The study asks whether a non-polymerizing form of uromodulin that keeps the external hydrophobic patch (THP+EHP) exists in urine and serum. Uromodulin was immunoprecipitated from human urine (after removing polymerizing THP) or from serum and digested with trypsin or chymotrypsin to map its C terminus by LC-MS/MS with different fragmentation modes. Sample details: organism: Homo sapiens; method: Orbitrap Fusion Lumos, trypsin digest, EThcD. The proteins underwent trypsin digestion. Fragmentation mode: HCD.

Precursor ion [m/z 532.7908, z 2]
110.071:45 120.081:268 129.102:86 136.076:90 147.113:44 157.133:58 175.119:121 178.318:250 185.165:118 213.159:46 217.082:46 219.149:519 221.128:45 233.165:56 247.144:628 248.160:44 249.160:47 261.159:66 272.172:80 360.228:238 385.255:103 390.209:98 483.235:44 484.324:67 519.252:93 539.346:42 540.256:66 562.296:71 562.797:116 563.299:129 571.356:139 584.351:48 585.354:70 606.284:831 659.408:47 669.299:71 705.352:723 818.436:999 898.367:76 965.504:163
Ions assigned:
mz,ion
175.119,y1
390.209,y3
519.252,y4
606.284,y5
705.352,y6
818.436,y7
965.504,y8
247.144,b2
360.228,b3
219.149,a2
185.165,int. LV-CO
213.159,int. LV
217.082,int. SE
233.165,int. FL-CO
261.159,int. FL
120.081,immonium F
Candidate: VFLVSESQR (99%)
Calculated mass: 1063.5662 Da
Mass error: +0.8 ppm
Intensity explained: 73%
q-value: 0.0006
Measured neutral mass: 1063.567 Da
Further peaks fit a co-eluting peptide: RYYGENDESVLPR (3+), giving y2 272.172, y3 385.255, b3 483.235, y4 484.324, b4 540.256, y5 571.356, b5 669.299, b7 898.367